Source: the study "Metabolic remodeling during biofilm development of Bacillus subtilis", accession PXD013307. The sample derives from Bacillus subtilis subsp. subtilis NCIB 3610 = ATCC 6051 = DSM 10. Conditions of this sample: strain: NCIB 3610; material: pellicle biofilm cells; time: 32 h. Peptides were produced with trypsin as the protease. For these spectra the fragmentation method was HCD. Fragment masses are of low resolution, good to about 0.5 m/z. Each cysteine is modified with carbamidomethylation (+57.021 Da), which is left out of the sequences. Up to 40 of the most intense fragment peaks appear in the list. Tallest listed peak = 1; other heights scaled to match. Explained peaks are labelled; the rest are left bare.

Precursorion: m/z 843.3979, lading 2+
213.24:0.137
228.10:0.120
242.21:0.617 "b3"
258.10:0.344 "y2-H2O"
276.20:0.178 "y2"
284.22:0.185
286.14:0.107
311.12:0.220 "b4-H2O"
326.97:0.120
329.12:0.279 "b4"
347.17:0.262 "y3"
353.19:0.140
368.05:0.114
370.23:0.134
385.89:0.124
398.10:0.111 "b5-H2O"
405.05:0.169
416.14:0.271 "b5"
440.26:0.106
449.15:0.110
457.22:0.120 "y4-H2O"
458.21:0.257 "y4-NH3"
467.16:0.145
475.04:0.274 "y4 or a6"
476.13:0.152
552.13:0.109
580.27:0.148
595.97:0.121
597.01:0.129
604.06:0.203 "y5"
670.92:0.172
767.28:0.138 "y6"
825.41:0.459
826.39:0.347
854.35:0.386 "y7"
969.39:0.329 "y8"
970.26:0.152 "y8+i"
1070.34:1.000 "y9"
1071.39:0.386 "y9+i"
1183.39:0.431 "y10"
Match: AVASSSLTDSYEQAEK, 0.99
Modified residues: none
Theoretical neutral mass: 1684.7792 Da
Precursor mass error: +1.2 ppm
Bond coverage: 11 of 15
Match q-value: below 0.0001